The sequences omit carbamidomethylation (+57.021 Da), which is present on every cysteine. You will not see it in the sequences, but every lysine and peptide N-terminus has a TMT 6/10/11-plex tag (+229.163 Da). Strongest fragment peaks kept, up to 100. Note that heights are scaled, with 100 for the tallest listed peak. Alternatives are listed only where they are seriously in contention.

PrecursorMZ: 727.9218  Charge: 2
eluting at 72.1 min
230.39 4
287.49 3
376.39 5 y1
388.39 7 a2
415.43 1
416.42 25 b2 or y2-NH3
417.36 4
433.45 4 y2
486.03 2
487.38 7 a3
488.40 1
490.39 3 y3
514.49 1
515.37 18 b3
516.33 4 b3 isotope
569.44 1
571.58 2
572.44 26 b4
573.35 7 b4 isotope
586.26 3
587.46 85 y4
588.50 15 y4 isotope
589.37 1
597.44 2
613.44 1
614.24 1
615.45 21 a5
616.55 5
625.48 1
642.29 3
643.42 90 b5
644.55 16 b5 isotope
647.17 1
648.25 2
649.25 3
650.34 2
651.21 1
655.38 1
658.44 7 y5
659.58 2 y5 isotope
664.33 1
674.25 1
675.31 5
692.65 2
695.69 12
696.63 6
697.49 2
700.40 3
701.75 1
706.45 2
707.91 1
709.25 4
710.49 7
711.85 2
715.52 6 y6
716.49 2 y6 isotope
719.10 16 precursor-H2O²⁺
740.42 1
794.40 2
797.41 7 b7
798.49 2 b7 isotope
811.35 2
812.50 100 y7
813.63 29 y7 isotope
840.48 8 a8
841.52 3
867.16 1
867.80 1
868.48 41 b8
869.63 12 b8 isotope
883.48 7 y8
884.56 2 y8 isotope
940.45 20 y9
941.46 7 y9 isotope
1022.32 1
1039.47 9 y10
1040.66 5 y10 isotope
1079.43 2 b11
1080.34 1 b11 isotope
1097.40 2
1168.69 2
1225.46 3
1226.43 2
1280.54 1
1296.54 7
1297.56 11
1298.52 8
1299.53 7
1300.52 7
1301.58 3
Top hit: GEVGAPGAPGGK (99%)
Modified residues: only the fixed ones
Chemical formula: C58[13C]8H109N15[15N]2O19
Calculated monoisotopic mass: 1453.8295 Da
Share of listed intensity explained: 80%
Bond coverage: 10 of 11
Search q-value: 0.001
Protein match: Collagen alpha-1(III) chain (Col3a1, P08121)
Precursor neutral mass: 1453.829 Da

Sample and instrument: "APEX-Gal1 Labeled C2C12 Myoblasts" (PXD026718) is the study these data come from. The sample analysed here came from Mus musculus. The study looks for cell-surface interaction partners of the glycan binding protein galectin-1 in mouse myoblasts, since these interactions influence myogenic differentiation. A proximity labeling (APEX) galectin-1 construct biotinylated nearby proteins, which were enriched on streptavidin and quantified by TMT-multiplexed LC-MS/MS. Conditions of this sample: strain: C2C12; material: myoblast cells; treatment: APEX-galectin-1 proximity labeling; extract: streptavidin enrichment of biotinylated proteins. Peptides were generated by digestion with trypsin. MS2 spectra: CID, acquired on Orbitrap Fusion. MS2 resolution: low (0.5 m/z tolerance).